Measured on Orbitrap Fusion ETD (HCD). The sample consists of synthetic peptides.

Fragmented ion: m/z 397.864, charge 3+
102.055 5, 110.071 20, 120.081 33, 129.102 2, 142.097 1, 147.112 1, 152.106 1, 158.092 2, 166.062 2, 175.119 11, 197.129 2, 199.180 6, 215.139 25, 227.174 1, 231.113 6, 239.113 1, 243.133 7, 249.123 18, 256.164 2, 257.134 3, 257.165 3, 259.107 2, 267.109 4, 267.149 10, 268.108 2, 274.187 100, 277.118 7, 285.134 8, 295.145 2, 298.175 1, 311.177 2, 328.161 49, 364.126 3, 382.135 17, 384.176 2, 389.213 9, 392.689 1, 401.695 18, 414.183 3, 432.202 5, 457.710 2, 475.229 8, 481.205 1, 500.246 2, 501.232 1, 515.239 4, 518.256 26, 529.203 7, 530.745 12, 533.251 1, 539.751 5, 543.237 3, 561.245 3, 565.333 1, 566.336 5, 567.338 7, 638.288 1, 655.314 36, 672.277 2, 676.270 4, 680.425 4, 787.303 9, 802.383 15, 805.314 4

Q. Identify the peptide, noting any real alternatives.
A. LEFFHEDVR (confidence 0.99)

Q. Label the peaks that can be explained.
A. 175.119 -> y1; 274.187 -> y2; 389.213 -> y3; 518.256 -> y4; 655.314 -> y5; 328.161 -> y5(2+); 802.383 -> y6; 401.695 -> y6(2+); 475.229 -> y7(2+); 539.751 -> y8(2+); 243.133 -> b2; 158.092 -> y1-17; 500.246 -> y4-18; 501.232 -> y4-17; 638.288 -> y5-17; 392.689 -> y6-18(2+); 530.745 -> y8-18(2+); 215.139 -> a2; 239.113 -> internal-HE-28; 249.123 -> internal-EF-28; 259.107 -> internal-EF-18; 267.109 -> internal-HE; 267.149 -> internal-FF-28; 277.118 -> internal-EF; 285.134 -> internal-FH; 295.145 -> internal-FF; 364.126 -> internal-HED-18; 382.135 -> internal-HED; 414.183 -> internal-FHE; 432.202 -> internal-FFH; 481.205 -> internal-HEDV; 529.203 -> internal-FHED; 561.245 -> internal-EFFH; 102.055 -> immonium E; 110.071 -> immonium H; 120.081 -> immonium F

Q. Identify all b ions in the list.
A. b2.

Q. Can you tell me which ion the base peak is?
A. The peak at m/z 274.187 belongs to y2, i.e. the last 2 residues (VR), charge 1+.

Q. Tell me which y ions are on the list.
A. y1, y2, y3, y4, y5, y6, y7 and y8.